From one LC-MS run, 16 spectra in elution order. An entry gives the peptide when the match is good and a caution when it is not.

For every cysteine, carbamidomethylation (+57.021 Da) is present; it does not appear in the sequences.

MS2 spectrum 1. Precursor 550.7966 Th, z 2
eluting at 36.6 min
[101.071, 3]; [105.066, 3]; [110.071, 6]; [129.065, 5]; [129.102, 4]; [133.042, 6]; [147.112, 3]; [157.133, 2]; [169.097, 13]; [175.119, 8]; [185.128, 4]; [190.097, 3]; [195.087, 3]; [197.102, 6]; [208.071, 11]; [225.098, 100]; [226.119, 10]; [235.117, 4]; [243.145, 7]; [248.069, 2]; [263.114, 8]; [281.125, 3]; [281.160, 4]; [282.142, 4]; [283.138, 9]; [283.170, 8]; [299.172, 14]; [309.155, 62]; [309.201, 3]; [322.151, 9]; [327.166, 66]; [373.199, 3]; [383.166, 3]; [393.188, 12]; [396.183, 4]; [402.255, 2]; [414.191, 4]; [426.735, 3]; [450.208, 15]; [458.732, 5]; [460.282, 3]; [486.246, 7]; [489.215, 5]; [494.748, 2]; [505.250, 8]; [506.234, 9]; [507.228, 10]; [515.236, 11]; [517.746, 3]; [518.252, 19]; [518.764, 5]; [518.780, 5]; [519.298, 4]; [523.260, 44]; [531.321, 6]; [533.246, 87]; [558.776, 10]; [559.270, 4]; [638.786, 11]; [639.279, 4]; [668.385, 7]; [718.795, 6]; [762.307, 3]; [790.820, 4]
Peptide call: LATM[Oxidation]HAATIR
Reliability: low, 60%
Other possibilities: something unlisted, low, 40%
Measured neutral mass: 1099.579 Da
Ions assigned: imm(H) = 110.071; a2+ = 157.133; y1+ = 175.119; b2+ = 185.128; y8-CH4SO++ = 426.735; y8++ = 458.732; y4+ = 460.282; y5+ = 531.321; y6+ = 668.385

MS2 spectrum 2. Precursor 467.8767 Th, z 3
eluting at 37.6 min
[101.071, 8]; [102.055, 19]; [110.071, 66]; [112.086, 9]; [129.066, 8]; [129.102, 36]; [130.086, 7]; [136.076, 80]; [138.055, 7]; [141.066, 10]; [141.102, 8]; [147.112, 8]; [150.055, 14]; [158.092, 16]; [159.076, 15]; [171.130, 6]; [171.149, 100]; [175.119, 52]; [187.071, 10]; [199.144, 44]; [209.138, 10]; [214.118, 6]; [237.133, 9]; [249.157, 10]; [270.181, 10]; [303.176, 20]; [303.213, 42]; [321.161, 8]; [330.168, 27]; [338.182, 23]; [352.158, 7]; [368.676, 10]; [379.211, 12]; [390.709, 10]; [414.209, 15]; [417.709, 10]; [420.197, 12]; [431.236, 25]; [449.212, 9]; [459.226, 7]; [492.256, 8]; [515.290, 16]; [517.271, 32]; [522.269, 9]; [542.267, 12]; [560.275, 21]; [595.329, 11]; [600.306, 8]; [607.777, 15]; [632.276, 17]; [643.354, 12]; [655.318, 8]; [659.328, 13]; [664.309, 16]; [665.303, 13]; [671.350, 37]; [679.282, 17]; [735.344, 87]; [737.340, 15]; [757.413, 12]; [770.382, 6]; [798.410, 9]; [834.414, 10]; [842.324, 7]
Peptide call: unknown
Measured neutral mass: 1400.608 Da
Part of the spectrum fits: VVAM[Oxidation]GEGVR (2+), giving y1+ = 175.119; b2+ = 199.144; b3+ = 270.181; y5+ = 517.271; y6+ = 664.309; y7+ = 735.344; y8+ = 834.414

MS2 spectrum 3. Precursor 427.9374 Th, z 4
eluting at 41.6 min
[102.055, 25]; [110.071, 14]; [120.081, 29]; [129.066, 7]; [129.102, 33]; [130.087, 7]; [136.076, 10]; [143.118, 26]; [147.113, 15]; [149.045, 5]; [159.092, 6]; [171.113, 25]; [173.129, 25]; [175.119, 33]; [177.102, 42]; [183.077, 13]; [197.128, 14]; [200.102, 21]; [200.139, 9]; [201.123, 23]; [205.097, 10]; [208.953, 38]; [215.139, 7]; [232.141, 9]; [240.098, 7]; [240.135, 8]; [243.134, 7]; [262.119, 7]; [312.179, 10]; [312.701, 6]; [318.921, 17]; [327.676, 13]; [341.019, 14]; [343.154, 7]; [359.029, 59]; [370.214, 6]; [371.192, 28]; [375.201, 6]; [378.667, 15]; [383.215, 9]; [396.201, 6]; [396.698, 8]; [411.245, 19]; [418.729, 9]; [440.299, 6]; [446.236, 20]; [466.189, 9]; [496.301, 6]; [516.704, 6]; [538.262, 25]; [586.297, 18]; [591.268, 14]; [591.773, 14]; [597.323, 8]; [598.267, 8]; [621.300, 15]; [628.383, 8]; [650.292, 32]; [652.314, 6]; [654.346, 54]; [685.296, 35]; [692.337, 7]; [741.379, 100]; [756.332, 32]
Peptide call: no peptide assigned
Measured neutral mass: 1707.720 Da

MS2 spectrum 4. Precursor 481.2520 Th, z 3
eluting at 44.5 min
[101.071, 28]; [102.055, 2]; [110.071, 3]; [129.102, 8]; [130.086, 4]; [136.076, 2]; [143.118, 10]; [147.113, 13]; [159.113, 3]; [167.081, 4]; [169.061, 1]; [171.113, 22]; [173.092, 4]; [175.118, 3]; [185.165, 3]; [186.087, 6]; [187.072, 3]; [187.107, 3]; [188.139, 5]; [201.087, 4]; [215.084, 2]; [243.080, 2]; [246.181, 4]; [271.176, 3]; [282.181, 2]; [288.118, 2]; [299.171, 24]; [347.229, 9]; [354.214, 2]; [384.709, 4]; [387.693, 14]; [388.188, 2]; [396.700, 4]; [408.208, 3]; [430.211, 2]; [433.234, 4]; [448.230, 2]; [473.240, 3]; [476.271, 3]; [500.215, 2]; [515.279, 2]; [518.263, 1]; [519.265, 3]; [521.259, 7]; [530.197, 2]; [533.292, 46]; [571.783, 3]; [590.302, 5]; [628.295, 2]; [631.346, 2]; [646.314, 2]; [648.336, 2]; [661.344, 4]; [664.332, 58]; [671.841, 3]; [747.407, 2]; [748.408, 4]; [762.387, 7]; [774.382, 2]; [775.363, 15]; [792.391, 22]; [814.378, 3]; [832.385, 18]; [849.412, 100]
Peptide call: VSLTPEPNGDRTR
Reliability: medium, 70%
Other possibilities: something unlisted, very low, 30%
Measured neutral mass: 1440.734 Da
Ions assigned: imm(E) = 102.055; a2+ = 159.113; y1+ = 175.118; b2+ = 187.107; b3-H2O+ = 282.181; y7++ = 408.208; y12+++ = 448.230; y9++ = 521.259; y10++ = 571.783; y12++ = 671.841
Further peaks fit a co-eluting peptide: LGQMGETVK (2+), giving y1+ = 147.113; b2+ = 171.113; y2+ = 246.181; b3+ = 299.171; y3+ = 347.229; b4+ = 430.211; y4+ = 476.271; y5+ = 533.292; y6+ = 664.332; y7+ = 792.391; y8+ = 849.412

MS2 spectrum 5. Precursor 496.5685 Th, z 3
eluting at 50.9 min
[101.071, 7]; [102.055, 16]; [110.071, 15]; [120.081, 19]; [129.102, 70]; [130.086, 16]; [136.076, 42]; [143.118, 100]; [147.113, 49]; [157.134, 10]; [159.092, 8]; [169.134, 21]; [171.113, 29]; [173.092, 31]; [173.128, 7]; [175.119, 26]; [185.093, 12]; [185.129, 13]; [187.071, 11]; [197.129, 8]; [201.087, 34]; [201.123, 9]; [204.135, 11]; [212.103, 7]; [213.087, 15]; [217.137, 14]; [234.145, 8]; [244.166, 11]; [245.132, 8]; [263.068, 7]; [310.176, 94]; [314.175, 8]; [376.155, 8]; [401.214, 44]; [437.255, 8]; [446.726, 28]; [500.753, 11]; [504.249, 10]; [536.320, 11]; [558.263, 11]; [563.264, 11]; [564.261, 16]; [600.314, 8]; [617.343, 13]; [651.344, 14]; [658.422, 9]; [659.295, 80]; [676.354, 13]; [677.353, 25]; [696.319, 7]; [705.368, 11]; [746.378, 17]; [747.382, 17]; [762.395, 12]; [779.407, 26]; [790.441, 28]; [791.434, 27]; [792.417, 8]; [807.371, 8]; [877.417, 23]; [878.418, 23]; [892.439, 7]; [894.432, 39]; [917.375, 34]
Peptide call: AVSDDWAARDPER
Reliability: medium, 75%
Other possibilities: something unlisted, very low, 25%
Measured neutral mass: 1486.684 Da
Ions assigned: imm(E) = 102.055; a2+ = 143.118; imm(W) = 159.092; b2+ = 171.113; y1+ = 175.119; y3+ = 401.214; y8++ = 500.753; y9++ = 558.263; y11++ = 659.295

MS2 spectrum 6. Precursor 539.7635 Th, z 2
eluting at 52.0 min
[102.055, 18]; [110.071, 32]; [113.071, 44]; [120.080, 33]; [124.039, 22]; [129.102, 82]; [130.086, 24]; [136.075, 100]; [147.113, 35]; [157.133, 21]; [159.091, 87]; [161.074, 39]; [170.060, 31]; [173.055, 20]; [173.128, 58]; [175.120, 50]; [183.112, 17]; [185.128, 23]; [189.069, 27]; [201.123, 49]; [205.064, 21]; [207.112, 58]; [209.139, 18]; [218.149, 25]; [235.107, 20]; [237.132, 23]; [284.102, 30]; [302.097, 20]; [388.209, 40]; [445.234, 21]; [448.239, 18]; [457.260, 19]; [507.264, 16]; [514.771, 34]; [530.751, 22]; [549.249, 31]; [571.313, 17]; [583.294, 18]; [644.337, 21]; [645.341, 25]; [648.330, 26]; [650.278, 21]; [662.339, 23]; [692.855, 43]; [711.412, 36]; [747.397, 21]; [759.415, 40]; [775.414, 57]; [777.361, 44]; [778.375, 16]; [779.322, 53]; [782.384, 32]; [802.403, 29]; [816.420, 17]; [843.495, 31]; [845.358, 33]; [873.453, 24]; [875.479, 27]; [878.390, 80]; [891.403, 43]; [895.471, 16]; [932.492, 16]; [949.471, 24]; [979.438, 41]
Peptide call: VTVEDCIDK
Reliability: fairly high, 85%
Other possibilities: something unlisted, very low, 15%
Molecular formula: C44H75N11O18S
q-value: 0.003
Measured neutral mass: 1077.512 Da
Ions assigned: imm(E) = 102.055; y1-H2O+ = 129.102; y1-NH3+ = 130.086; y1+ = 147.113; a2+ = 173.128; b2-H2O+ = 183.112; b2+ = 201.123; prec-H2O++ = 530.751; y5+ = 650.278; y6+ = 779.322; y7+ = 878.390; y8+ = 979.438

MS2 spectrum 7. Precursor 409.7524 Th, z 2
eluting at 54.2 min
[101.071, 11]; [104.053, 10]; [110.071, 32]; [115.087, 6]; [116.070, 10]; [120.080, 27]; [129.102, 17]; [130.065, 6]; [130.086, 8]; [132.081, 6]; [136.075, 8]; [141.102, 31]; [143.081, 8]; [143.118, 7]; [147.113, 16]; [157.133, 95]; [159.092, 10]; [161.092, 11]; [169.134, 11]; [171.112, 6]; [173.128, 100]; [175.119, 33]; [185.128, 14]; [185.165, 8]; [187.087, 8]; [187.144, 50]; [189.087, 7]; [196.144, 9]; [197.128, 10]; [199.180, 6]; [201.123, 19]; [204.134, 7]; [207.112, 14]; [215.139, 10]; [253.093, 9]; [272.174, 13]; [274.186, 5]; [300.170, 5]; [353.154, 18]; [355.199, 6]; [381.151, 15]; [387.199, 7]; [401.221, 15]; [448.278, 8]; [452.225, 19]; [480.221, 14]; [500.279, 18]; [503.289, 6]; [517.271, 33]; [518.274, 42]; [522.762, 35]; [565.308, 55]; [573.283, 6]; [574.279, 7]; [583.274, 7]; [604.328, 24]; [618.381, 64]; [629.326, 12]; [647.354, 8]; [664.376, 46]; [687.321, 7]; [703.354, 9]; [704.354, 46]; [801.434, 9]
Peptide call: SLGITTVK
Reliability: very low, 30%
Other possibilities: something unlisted, medium, 70%
Measured neutral mass: 817.490 Da
Ions assigned: y1-H2O+ = 129.102; y1-NH3+ = 130.086; y1+ = 147.113; a2+ = 173.128; b2+ = 201.123; y5-H2O++ = 272.174; y4+ = 448.278; y6+ = 618.381
Further peaks fit a co-eluting peptide: ALGADHVINYR (3+), giving y1+ = 175.119; b2+ = 185.128; y3+ = 452.225; y4+ = 565.308; y5+ = 664.376; y6+ = 801.434

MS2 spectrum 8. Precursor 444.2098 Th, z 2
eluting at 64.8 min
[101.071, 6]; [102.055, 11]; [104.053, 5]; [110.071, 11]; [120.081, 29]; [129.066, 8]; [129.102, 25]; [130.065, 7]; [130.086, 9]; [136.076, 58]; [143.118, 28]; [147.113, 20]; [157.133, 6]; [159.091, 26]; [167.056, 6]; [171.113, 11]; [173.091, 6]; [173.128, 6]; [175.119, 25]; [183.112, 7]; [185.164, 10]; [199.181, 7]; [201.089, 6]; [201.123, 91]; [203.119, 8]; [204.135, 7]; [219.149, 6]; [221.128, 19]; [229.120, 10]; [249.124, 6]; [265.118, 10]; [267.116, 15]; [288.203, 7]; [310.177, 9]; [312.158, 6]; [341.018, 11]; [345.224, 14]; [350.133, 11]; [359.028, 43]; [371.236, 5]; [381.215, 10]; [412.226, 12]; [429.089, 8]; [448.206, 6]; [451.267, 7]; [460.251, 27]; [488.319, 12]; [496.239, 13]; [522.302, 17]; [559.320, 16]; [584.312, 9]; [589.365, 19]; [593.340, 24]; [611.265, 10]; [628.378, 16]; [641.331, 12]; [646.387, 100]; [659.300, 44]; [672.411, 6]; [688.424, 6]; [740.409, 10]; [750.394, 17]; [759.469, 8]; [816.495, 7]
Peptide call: DLYDAYK
Reliability: fairly high, 90%
Molecular formula: C41H58N8O14
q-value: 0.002
Measured neutral mass: 886.405 Da
Ions assigned: y1-H2O+ = 129.102; y1-NH3+ = 130.086; imm(Y) = 136.076; y1+ = 147.113; a2+ = 201.123; b2+ = 229.120; y2+ = 310.177; int(YDA) = 350.133; y3+ = 381.215; y4+ = 496.239; y5+ = 659.300
Further peaks fit a co-eluting peptide: AGIGTSLIR (2+), giving b2+ = 129.066; y1+ = 175.119; y2+ = 288.203; y4+ = 488.319; y5+ = 589.365; y6+ = 646.387; y7+ = 759.469; y8+ = 816.495

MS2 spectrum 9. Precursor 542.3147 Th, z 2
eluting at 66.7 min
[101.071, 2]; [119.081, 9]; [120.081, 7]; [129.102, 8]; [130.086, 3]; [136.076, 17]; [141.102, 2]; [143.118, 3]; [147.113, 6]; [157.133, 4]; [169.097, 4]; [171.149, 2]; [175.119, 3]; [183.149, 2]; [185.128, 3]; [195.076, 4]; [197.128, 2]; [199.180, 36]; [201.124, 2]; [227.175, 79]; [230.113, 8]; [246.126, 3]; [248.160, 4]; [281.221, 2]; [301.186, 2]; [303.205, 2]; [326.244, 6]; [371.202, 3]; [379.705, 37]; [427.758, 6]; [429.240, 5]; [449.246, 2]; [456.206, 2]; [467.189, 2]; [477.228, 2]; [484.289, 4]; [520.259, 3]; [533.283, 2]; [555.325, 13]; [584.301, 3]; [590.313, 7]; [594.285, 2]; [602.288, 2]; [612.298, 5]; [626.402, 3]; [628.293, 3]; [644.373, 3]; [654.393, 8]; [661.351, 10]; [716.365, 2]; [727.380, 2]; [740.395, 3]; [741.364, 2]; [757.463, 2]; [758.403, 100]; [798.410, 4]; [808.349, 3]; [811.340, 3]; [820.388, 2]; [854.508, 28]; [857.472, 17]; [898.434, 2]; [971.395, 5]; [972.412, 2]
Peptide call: TQPLEQIVR
Reliability: very low, 25%
Other possibilities: something unlisted, medium, 75%
Measured neutral mass: 1082.615 Da
Ions assigned: imm(Q) = 101.071; y1+ = 175.119; b2+ = 230.113; y7++ = 427.758; y5+ = 644.373; y6+ = 757.463; y7+ = 854.508
Further peaks fit a co-eluting peptide: LLVPAGTEGVK (2+), giving y1+ = 147.113; b2+ = 227.175; y3+ = 303.205; b3+ = 326.244; y6+ = 590.313; y7+ = 661.351; y8+ = 758.403; y9+ = 857.472

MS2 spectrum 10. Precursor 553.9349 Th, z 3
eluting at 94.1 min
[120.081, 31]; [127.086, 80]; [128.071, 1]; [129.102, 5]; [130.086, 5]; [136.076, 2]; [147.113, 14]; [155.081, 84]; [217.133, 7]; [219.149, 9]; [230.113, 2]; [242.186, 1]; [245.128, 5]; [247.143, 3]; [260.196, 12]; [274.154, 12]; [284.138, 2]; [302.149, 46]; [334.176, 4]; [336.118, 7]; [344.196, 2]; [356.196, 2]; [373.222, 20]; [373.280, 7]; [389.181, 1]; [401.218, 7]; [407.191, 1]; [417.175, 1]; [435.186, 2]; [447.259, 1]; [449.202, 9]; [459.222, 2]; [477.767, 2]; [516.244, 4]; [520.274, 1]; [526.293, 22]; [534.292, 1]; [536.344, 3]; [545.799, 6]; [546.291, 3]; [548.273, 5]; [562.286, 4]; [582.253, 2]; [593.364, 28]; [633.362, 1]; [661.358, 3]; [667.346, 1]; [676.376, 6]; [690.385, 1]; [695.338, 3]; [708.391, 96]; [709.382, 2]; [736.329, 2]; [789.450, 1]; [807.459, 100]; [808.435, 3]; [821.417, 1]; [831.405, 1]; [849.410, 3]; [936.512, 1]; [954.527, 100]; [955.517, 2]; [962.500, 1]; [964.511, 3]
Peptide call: none found
Measured neutral mass: 1658.783 Da
Part of the spectrum fits: GPFVDGYLLK (2+), giving y1+ = 147.113; b2+ = 155.081; y2+ = 260.196; b3+ = 302.149; y3+ = 373.280; b4+ = 401.218; b5+ = 516.244; y4+ = 536.344; y5+ = 593.364; y6+ = 708.391; b7+ = 736.329; y7+ = 807.459; b8+ = 849.410; y8+ = 954.527; b9+ = 962.500

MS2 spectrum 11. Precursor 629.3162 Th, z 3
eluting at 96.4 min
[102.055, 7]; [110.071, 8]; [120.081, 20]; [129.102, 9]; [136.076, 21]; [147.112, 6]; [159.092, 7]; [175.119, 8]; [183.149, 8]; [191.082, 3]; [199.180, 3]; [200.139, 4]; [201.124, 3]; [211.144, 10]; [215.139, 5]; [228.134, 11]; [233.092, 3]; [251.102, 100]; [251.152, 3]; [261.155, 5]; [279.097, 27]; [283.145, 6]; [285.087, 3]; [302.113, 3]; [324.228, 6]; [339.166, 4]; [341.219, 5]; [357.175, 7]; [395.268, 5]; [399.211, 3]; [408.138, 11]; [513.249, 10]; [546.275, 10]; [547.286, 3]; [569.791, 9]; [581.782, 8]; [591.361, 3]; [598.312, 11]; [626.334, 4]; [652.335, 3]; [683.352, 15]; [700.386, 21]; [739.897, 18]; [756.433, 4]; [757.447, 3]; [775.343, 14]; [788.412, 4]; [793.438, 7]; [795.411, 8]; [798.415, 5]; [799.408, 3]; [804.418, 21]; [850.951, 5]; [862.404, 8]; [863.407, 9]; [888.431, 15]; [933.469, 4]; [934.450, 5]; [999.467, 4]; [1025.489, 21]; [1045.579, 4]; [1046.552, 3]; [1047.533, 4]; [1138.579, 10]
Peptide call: no peptide assigned
Measured neutral mass: 1884.927 Da

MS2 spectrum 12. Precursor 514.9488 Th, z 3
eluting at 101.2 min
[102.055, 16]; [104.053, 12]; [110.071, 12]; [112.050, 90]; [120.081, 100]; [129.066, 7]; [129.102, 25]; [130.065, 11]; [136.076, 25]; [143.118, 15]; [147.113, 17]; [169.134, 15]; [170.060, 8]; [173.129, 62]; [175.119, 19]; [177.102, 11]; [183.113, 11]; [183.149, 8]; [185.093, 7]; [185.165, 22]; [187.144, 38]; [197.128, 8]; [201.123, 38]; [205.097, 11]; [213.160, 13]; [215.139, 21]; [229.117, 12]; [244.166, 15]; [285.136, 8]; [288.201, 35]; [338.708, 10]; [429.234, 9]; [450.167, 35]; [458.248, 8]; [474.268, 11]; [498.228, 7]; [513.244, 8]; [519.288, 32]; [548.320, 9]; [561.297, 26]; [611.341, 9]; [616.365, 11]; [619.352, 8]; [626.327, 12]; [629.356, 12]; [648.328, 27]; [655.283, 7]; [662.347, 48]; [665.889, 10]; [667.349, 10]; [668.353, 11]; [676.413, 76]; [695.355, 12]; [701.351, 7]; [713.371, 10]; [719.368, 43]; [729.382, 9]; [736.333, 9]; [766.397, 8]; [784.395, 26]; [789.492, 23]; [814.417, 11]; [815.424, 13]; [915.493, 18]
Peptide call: FGSFDTVLPYLRK
Reliability: medium, 75%
Other possibilities: something unlisted, very low, 25%
Measured neutral mass: 1541.825 Da
Ions assigned: imm(F) = 120.081; y1-H2O+ = 129.102; imm(Y) = 136.076; y1+ = 147.113; a2+ = 177.102; b2+ = 205.097; y5++ = 338.708; int(DTVL) = 429.234; b6+ = 655.283; y5+ = 676.413; b7-H2O+ = 736.333; y6+ = 789.492
Further peaks fit a co-eluting peptide: HFLDLSAVTSADLR (3+), giving y1+ = 175.119; b2+ = 285.136; y2+ = 288.201; y4+ = 474.268; b4+ = 513.244; y5+ = 561.297; b5+ = 626.327; y6+ = 662.347; b7+ = 784.395

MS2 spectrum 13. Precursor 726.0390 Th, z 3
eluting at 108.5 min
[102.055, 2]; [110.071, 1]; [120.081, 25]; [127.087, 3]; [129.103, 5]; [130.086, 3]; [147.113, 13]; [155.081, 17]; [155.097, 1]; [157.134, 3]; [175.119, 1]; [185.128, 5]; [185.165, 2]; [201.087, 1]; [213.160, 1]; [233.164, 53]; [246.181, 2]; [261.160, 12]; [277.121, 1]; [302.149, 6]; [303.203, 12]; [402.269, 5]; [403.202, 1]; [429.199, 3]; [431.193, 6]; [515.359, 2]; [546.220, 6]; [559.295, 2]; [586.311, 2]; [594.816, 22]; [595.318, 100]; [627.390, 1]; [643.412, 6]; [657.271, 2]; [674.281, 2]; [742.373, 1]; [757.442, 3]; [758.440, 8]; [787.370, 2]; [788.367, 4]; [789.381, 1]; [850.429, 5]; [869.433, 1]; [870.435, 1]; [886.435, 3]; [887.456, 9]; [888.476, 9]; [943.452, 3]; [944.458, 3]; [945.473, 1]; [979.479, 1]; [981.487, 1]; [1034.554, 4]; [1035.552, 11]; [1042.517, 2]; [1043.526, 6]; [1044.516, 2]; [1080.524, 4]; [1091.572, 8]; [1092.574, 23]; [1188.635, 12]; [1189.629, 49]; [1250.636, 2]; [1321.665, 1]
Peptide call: IAEDIEALAGITEPGHPWTR
Reliability: fairly high, 90%
Molecular formula: C97H150N26O31
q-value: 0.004
Measured neutral mass: 2175.095 Da
Ions assigned: imm(E) = 102.055; imm(H) = 110.071; a2+ = 157.134; y1+ = 175.119; b2+ = 185.128; b4+ = 429.199; y4+ = 559.295; b7+ = 742.373; y7+ = 850.429; y8+ = 979.479; y9+ = 1080.524; y11+ = 1250.636; y12+ = 1321.665
Further peaks fit a co-eluting peptide: FIPGFEDQLVGVK (2+), giving y1+ = 147.113; y2+ = 246.181; b2+ = 261.160; y3+ = 303.203; y4+ = 402.269; y5+ = 515.359; y6+ = 643.412; y7+ = 758.440; y9+ = 1034.554; y10+ = 1091.572

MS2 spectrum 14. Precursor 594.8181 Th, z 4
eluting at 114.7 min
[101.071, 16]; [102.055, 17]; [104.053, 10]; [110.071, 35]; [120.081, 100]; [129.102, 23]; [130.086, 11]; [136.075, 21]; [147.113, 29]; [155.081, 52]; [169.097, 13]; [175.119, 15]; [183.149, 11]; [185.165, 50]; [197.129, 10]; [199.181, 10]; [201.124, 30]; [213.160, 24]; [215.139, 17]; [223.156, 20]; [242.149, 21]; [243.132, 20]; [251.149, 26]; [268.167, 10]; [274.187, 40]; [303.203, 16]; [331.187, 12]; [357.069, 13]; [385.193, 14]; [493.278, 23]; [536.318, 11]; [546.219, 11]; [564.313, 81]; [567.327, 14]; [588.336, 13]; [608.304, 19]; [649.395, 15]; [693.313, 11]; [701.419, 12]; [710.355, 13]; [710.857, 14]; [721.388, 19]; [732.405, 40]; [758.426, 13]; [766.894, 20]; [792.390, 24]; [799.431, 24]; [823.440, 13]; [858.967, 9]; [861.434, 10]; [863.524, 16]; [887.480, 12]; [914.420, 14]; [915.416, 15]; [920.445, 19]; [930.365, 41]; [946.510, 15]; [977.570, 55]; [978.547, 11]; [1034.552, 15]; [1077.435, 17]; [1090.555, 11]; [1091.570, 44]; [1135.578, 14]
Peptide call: not identified
Measured neutral mass: 2375.243 Da
Part of the spectrum fits: HIIEAPAIIFHSQQALQDAFK (4+), giving y1+ = 147.113; b2+ = 251.149; b4+ = 493.278; b5+ = 564.313; y5+ = 608.304; y6+ = 721.388; b7+ = 732.405; y10+ = 1135.578

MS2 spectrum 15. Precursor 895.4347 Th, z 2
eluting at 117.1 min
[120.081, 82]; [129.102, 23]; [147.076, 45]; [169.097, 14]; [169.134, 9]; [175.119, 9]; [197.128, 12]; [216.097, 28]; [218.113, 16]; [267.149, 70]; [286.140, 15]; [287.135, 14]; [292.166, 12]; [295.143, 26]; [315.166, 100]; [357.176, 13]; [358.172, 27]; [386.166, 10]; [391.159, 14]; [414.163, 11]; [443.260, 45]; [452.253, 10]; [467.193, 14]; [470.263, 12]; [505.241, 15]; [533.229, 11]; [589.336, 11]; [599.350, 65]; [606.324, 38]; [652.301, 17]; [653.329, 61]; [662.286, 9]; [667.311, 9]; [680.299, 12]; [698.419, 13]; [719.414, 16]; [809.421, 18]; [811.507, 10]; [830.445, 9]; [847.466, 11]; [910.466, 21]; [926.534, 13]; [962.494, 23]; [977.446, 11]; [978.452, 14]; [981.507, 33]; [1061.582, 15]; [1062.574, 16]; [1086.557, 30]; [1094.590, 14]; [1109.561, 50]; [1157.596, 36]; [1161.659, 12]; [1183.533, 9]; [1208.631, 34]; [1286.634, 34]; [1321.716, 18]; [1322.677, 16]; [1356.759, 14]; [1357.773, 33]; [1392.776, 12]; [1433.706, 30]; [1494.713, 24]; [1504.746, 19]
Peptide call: unknown
Measured neutral mass: 1788.855 Da
Part of the spectrum fits: FFGDGGVFDQIYKPAQ (2+), giving y1+ = 147.076; y2+ = 218.113; b2+ = 295.143; y3+ = 315.166; y4+ = 443.260; b4+ = 467.193; y5+ = 606.324; y6+ = 719.414; y7+ = 847.466; y8+ = 962.494; y9+ = 1109.561; y10+ = 1208.631; y12+ = 1322.677; y14+ = 1494.713

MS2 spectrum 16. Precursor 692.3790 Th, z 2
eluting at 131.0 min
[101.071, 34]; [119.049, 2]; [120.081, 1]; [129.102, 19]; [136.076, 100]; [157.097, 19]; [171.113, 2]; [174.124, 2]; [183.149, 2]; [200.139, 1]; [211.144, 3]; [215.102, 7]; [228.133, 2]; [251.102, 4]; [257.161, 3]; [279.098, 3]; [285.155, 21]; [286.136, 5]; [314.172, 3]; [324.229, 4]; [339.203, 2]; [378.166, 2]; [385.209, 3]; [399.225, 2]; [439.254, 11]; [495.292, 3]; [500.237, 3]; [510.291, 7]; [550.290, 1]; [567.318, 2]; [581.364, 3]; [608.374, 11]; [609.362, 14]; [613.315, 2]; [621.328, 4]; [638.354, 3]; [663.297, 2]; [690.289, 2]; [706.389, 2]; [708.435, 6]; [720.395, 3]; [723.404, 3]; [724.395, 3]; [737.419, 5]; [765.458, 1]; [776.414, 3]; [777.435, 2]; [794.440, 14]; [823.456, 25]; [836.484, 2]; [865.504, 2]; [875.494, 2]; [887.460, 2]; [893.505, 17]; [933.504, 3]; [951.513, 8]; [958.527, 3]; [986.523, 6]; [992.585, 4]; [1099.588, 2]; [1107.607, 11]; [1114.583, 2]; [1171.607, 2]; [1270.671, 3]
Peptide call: unidentified
Measured neutral mass: 1382.743 Da

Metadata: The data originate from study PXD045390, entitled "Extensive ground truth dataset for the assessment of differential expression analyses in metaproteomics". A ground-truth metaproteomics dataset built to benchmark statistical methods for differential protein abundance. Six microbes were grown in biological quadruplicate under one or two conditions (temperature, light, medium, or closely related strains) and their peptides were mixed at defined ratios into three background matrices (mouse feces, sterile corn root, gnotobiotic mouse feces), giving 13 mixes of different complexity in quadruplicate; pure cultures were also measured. Enzyme: trypsin. Tandem mass spectra were obtained on Orbitrap Exploris 480 by means of HCD fragmentation.